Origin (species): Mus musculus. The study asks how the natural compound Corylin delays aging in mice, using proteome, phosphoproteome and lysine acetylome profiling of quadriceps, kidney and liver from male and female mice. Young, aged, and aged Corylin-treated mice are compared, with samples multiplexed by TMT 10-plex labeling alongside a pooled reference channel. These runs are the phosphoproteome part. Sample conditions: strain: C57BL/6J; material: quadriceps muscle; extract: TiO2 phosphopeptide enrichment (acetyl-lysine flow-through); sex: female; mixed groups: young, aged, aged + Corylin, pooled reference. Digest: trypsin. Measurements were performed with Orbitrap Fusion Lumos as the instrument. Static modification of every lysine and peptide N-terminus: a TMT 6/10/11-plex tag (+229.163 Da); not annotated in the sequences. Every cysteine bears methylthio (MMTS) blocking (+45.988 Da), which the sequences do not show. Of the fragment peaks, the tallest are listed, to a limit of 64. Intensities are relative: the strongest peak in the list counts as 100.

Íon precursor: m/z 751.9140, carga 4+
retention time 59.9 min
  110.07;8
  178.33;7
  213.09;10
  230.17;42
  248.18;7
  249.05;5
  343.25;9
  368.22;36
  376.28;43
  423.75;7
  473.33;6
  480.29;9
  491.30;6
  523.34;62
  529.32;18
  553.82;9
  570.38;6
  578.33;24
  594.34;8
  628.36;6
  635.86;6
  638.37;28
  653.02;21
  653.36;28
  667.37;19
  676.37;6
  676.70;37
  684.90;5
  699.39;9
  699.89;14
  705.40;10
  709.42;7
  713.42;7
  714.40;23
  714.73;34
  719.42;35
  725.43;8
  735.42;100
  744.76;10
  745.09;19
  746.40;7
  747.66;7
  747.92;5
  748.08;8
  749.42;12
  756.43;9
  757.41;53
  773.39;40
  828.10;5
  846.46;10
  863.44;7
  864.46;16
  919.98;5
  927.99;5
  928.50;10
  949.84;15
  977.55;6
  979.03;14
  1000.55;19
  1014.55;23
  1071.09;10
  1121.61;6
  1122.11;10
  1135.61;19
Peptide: IADEN[Deamidated]GKPRPAFSNALEPDFK, 98%
Mods: deamidation on N5
Mass error: -0.2 ppm
Bond coverage: 11 of 20
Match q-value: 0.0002
Protein: Dystroglycan 1 (Dag1, Q62165)
Residues: 679-699
Precursor neutral mass: 3003.627 Da
Residues the ladder does not order: A2-D3, E4-N5, G6-K7, P8-N14
Labelled peaks:
213.09: int. PD
230.17: intact tag
343.25: b1
368.22: y4++
376.28: y1
523.34: y2
529.32: b3
594.34: b7++
638.37: y3
653.02: b14+++
653.36: b14+++ M+1
676.70: b15+++
714.40: b16+++
714.73: b16+++ M+1
735.42: y4
744.76: y16+++
745.09: y16+++ M+1
747.66: precursor-NH3++++
747.92: precursor-NH3++++ M+1
757.41: b17+++
773.39: b5
828.10: b19+++
846.46: y5-H2O
864.46: y5
977.55: y6
979.03: b14++
1014.55: b15++
1071.09: b16++
1135.61: b17++